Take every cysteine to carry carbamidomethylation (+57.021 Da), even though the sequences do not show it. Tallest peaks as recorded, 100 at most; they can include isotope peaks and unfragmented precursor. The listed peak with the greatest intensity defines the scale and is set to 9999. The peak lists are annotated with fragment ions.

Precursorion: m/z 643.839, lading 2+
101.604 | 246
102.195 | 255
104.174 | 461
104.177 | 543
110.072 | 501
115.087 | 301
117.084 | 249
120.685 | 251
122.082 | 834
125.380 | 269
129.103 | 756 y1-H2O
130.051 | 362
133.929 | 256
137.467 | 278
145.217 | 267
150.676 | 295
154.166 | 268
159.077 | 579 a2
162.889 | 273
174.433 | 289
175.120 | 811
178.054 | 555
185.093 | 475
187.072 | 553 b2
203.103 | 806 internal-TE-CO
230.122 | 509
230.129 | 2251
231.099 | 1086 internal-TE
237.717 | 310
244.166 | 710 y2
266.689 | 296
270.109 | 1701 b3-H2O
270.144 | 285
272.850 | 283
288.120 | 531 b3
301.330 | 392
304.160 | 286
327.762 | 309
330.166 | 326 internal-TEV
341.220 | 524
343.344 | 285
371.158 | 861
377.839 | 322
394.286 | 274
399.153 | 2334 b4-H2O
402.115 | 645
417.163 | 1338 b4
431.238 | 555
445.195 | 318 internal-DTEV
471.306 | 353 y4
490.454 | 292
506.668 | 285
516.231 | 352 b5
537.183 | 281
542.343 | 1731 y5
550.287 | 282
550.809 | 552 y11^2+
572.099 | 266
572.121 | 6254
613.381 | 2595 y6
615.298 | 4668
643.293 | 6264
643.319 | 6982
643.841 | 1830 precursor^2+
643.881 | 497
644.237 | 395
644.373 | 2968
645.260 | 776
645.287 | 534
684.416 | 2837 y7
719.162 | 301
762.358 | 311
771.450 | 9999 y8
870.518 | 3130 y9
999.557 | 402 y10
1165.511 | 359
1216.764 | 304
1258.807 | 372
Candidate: ADTEVSAAAARPK, probability 99%
Formula: C53H91N17O20 | Intensity explained: 42% | Species: Mus musculus

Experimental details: Derived from Mus musculus. The digest was prepared with trypsin. Measurements were performed with Q Exactive HF as the instrument. The peak lists were processed by MaxQuant, which moves fragments of known charge to their 1+ m/z.